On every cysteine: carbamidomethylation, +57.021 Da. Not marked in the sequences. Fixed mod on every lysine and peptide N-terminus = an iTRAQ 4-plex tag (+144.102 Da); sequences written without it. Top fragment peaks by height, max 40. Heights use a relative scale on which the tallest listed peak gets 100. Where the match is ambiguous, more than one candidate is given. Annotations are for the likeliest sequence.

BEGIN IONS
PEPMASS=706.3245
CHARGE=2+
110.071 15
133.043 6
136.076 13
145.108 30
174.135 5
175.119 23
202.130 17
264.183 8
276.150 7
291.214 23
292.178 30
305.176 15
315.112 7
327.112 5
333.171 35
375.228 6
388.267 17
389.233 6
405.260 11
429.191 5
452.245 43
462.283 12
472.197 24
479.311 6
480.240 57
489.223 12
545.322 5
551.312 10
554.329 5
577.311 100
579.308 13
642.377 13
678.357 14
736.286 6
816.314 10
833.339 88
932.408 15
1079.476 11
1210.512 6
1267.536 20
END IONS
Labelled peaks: 175.119 -> y1, 489.223 -> y4, 736.286 -> y6, 833.339 -> y7, 932.408 -> y8, 1079.476 -> y9, 1210.512 -> y10, 202.130 -> b1, 333.171 -> b2, 480.240 -> b3, 579.308 -> b4, 472.197 -> y4-NH3, 816.314 -> y7-NH3, 174.135 -> a1, 305.176 -> a2, 452.245 -> a3, 551.312 -> a4, 315.112 -> CPG internal, 133.043 -> immonium C(cam), 145.108 -> tag ion
Peptide candidates:
#1 GMFVPSCPGCR 99%
PTMs: only the fixed ones | Molecular formula: C56[13C]3H94N17[15N]O16S3 | Explained intensity: 57% | Order not fixed by the main ion series: S6-C7, P8-C10

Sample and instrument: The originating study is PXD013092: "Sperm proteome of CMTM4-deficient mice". The sample was prepared from Mus musculus. Recorded for this sample: material: sperm; itraq mix: Cmtm4 knockout and wild type. The proteins were cleaved with trypsin. Instrument | Q Exactive.